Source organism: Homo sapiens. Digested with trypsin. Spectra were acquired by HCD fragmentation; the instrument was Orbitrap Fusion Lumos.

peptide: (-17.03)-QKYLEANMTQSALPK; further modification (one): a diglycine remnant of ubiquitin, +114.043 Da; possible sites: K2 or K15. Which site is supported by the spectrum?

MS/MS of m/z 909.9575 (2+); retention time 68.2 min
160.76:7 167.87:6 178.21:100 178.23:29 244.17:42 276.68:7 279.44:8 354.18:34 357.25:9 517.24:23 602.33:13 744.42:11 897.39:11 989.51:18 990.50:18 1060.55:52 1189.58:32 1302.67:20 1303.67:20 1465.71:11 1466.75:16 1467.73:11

The modified site is K2, giving (-17.03)-QK(+114.04)YLEANMTQSALPK. Agreement with y2 at 244.17, b2 at 354.18 and y10 at 1060.55 is found for K2 but not for K15.

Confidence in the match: very strong, 99%
Peak annotations:
  1060.55 y10
  244.17 y2
  354.18 b2
  1189.58 y11
  517.24 b3
  1303.67 y12 13C
  1302.67 y12
  989.51 y9
  1465.71 y13
  744.42 y7
  357.25 y3